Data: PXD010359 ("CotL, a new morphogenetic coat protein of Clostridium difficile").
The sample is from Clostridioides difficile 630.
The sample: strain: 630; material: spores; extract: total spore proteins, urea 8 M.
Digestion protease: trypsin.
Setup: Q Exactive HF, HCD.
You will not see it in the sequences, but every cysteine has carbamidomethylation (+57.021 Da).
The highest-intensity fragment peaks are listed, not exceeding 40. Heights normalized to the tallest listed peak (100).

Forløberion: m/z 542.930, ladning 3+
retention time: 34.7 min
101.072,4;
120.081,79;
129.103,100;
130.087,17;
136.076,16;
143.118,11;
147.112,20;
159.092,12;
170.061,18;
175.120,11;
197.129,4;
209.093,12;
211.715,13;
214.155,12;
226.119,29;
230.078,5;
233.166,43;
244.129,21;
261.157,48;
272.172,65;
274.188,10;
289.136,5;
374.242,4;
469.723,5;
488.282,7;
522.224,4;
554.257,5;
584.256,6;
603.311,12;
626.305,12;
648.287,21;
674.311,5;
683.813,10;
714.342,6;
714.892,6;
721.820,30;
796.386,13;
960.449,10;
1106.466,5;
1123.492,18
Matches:
  LFDKYDNQDNINK | 0.99
Chemical formula: C71H107N19O25
Calculated monoisotopic mass: 1625.7686 Da
Intensity explained: 60%
Cleavages seen: 9 of 12
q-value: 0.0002
Source protein: Membrane protein (CD630_19280, Q187N9)
Protein positions: 281-293
Precursor neutral mass: 1625.768 Da
Residues whose order the peaks leave open: L1-F2, D6-Q8
Annotated peaks:
101.072,4 (imm Q);
120.081,79 (imm F);
129.103,100 (y1-18);
130.087,17 (y1-17);
136.076,16 (imm Y);
143.118,11 (?);
147.112,20 (y1);
159.092,12 (?);
170.061,18 (?);
175.120,11 (?);
197.129,4 (?);
209.093,12 (?);
211.715,13 (?);
214.155,12 (?);
226.119,29 (?);
230.078,5 (internal DN);
233.166,43 (a2);
244.129,21 (y2-17);
261.157,48 (b2);
272.172,65 (?);
274.188,10 (?);
289.136,5 (?);
374.242,4 (y3);
469.723,5 (?);
488.282,7 (y4);
522.224,4 (?);
554.257,5 (internal FDKY);
584.256,6 (?);
603.311,12 (y5);
626.305,12 (y10^2);
648.287,21 (?);
674.311,5 (?);
683.813,10 (b11^2);
714.342,6 (y6-17);
714.892,6 (?);
721.820,30 (?);
796.386,13 (?);
960.449,10 (y8);
1106.466,5 (y9-17);
1123.492,18 (y9)